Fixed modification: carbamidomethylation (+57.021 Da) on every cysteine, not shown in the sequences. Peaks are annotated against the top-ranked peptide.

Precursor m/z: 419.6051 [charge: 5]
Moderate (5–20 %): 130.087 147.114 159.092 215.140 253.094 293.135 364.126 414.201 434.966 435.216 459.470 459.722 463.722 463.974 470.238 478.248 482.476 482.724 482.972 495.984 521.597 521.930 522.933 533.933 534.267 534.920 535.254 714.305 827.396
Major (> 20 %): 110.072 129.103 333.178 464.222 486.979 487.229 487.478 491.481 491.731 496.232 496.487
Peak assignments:
129.103	y1-18
110.072	immonium H
333.178	y3
215.140	a2
534.267	y13(3+) M+1
147.114	y1
414.201	y7(2+)
827.396	y7
470.238	y4
130.087	y1-17
714.305	y6
293.135	y5(2+)
159.092	immonium W
533.933	y13(3+)
478.248	y8(2+)
Sequence: LEDHSEKNWKLEDHGEK (99%)
Cleavages seen: 8 of 16 | From protein: Ecto-ADP-ribosyltransferase 3 (ART3, Q13508) | Protein positions: 289-305 | Observed mass: 2092.989 Da

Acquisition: The sample was taken from Homo sapiens. Protease for the digest: trypsin. Note that fragmentation was by HCD.